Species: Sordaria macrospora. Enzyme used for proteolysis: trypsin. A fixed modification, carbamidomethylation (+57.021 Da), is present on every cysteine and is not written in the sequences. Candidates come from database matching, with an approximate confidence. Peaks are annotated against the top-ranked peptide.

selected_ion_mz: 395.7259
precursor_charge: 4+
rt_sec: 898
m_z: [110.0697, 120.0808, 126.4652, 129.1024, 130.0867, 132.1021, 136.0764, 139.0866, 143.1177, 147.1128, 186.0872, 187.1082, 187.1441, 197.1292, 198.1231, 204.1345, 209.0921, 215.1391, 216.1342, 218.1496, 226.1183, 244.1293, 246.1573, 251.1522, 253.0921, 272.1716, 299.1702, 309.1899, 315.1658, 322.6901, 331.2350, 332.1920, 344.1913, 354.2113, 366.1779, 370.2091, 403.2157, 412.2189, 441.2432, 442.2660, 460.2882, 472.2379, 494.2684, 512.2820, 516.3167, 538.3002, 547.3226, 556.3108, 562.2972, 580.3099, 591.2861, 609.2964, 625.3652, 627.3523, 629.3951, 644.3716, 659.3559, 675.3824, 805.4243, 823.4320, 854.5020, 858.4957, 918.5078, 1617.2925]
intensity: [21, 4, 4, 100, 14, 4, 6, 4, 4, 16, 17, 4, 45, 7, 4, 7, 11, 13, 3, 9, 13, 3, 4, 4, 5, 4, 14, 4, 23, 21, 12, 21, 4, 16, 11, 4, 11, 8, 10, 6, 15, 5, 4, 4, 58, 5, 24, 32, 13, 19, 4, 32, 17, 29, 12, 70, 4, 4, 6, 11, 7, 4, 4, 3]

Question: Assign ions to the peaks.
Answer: y1-H2O = 129.10, y6 = 644.37, IT-CO internal = 187.14, b5 = 609.30, y6-NH3 = 627.35, y5 = 547.32, y3-NH3 = 315.17, y6++ = 322.69, imm(H) = 110.07, y3 = 332.19, QG internal = 186.09, y1 = 147.11, y4 = 460.29, y1-NH3 = 130.09, IT internal = 215.14, b2-H2O = 226.12, IDH internal = 366.18, b7-H2O++ = 403.22, b7 = 823.43, PSKQ internal = 441.24, b7++ = 412.22, y2 = 204.13, IT-H2O internal = 197.13, b7-H2O = 805.42, DH internal = 253.09, b4 = 472.24, KIDH internal = 494.27, b5-H2O = 591.29, b8-H2O = 918.51, HI internal = 251.15, y2-NH3 = 187.11, SKQ internal = 344.19, b2 = 244.13, a2 = 216.13

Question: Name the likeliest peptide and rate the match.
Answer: DKIDHITIPSKQGK
Conf.: 0.99

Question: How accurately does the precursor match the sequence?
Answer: Calc. m/z 395.7255, error +1.0 ppm.

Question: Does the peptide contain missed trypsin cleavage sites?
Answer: The missed-cleavage count is 2, with no cut after K2 and K11.

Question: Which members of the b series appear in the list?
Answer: b2, b4, b5 and b7.